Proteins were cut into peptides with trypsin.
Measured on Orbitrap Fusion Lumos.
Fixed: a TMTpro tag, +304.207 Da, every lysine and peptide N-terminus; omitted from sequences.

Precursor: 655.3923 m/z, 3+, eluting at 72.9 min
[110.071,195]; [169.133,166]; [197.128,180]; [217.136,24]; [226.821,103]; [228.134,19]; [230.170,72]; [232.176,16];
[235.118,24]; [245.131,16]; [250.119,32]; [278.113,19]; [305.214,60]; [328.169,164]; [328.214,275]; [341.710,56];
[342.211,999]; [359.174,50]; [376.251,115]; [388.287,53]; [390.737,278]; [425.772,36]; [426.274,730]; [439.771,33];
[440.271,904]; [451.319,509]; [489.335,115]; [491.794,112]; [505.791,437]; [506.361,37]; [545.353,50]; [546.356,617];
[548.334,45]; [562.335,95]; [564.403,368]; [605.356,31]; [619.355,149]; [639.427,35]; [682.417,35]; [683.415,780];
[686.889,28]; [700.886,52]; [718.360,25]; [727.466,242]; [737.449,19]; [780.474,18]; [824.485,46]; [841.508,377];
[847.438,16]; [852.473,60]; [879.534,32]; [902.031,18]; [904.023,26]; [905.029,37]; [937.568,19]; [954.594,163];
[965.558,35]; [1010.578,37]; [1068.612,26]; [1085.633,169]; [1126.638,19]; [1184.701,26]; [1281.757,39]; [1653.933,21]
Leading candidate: ALGHPVMINYLK
Estimated confidence: high
Alternatives: nothing close
Calculated monoisotopic mass: 1963.1574 Da | Intensity explained: 79% | Precursor neutral mass: 1963.155 Da | Order taken from the database: none
Assigned peaks:
451.319	y1+
564.403	y2+
727.466	y3+
841.508	y4+
954.594	y5+
1085.633	y6+
1184.701	y7+
1281.757	y8+
376.251	b1+
489.335	b2+
546.356	b3+
683.415	b4+
342.211	b4++
780.474	b5+
390.737	b5++
879.534	b6+
440.271	b6++
1010.578	b7+
505.791	b7++
562.335	b8++
619.355	b9++
700.886	b10++
824.485	y4-NH3+
937.568	y5-NH3+
1068.612	y6-NH3+
169.133	internal PV-CO
197.128	internal PV
217.136	internal MI-CO
228.134	internal IN
235.118	internal HP
245.131	internal MI
250.119	internal NY-CO
278.113	internal NY
328.169	internal PVM
359.174	internal MIN
718.360	internal PVMINY
110.071	immonium H
305.214	whole tag